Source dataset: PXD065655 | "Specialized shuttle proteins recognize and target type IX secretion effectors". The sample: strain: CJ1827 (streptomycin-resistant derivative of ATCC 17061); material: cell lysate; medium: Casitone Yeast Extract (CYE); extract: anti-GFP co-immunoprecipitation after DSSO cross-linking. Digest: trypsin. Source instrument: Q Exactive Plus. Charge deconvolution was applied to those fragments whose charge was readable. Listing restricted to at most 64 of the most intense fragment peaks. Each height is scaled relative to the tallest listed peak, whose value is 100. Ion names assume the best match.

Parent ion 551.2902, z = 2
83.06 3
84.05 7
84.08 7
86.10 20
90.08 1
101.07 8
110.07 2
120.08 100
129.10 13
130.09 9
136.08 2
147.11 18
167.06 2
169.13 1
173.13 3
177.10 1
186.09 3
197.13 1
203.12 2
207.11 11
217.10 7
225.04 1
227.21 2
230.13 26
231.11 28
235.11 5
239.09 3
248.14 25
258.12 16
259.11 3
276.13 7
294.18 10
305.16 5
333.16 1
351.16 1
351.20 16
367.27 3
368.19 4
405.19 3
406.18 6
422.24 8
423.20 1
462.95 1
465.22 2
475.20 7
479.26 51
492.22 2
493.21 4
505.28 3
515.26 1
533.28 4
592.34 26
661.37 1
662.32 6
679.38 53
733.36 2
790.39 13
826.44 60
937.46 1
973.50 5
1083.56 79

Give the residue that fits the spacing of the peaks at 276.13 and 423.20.
The match is phenylalanine (F): gap 147.07, residue mass 147.07.

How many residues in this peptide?
Number of residues: 10.

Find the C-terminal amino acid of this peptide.
That is lysine (K).

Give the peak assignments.
147.11 [y1], 294.18 [y2], 351.20 [y3], 422.24 [y4], 479.26 [y5], 592.34 [y6], 679.38 [y7], 826.44 [y8], 276.13 [b2], 423.20 [b3], 129.10 [y1-H2O], 130.09 [y1-NH3], 661.37 [y7-H2O], 258.12 [b2-H2O], 259.11 [b2-NH3], 405.19 [b3-H2O], 406.18 [b3-NH3], 492.22 [b4-H2O], 493.21 [b4-NH3], 662.32 [b6-H2O], 790.39 [b8-H2O], 937.46 [b9-H2O], 101.07 [a1], 248.14 [a2], 207.11 [internal FS-CO], 217.10 [internal FS-H2O], 235.11 [internal FS], 333.16 [internal GAGF], 84.05 [imm. Q-NH3], 84.08 [imm. K-NH3], 86.10 [imm. L/I], 120.08 [imm. F]

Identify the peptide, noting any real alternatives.
#1 QFFSLGAGFK, 99%

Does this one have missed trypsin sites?
The peptide contains none.

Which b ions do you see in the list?
b2 and b3.

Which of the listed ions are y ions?
y1, y2, y3, y4, y5, y6, y7 and y8.

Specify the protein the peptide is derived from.
Type IX secretion system protein PorV domain-containing protein (SAMN05444388_101379, A0A1M5GEL9), residues 353 to 362 (shared; other genes: 1).